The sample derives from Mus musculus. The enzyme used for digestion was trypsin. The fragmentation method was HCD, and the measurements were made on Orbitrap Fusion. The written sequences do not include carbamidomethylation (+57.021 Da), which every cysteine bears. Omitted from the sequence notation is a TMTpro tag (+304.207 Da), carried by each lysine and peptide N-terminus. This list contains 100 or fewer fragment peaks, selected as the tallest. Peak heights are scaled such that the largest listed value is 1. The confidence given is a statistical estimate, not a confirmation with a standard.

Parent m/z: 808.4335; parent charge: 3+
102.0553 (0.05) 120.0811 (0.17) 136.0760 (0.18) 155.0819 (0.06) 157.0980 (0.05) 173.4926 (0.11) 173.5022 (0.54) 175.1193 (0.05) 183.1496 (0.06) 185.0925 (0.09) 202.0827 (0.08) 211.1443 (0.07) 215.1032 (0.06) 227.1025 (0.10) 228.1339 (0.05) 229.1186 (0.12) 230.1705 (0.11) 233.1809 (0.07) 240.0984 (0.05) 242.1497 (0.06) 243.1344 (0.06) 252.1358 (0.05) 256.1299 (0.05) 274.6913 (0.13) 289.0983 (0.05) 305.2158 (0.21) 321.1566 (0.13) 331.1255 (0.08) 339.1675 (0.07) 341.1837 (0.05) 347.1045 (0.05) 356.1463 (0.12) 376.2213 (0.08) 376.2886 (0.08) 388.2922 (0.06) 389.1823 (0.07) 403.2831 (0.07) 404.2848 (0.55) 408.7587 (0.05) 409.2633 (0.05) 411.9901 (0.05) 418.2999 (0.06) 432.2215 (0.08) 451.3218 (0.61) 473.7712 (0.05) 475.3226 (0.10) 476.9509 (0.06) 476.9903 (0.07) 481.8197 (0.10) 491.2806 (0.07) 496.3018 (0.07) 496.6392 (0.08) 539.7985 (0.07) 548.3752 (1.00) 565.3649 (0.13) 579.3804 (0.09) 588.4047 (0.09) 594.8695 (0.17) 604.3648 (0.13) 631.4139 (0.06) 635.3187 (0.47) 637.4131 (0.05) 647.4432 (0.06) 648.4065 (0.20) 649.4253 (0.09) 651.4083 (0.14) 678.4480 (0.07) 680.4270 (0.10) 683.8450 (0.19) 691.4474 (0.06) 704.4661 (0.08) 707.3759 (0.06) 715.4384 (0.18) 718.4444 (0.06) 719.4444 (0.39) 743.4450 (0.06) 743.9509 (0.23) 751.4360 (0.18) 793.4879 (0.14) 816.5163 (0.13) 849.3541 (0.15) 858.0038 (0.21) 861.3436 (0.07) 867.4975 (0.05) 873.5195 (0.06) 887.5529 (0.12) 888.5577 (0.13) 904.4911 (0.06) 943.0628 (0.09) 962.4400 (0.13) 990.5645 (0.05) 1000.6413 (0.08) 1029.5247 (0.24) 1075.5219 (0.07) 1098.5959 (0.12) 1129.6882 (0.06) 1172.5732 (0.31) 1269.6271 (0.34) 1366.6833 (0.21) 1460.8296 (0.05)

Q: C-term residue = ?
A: Arginine, written R.

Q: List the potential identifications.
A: VPFAPGPSPPPLLGNMDQER [highly likely, 90%]

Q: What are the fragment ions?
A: 404.2848 -> b1+, 635.3187 -> y11++, 719.4444 -> b4+, 1269.6271 -> y11+, 1172.5732 -> y10+, 1366.6833 -> y12+, 305.2158 -> whole tag, 648.4065 -> b3+, 683.8450 -> y12++, 120.0811 -> imm F, 849.3541 -> y7+, 962.4400 -> y8+, 432.2215 -> y3+, 376.2886 -> a1+, 1075.5219 -> y9+, 339.1675 -> int PGPS, 691.4474 -> a4+, 873.5195 -> b6+, 102.0553 -> imm E, 175.1193 -> y1+, 252.1358 -> int PGP

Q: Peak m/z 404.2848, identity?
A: The peak at m/z 404.2848 is assigned to b1+, which represents the first residue (V), charge 1+.

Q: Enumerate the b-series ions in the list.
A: b1, b3, b4 and b6.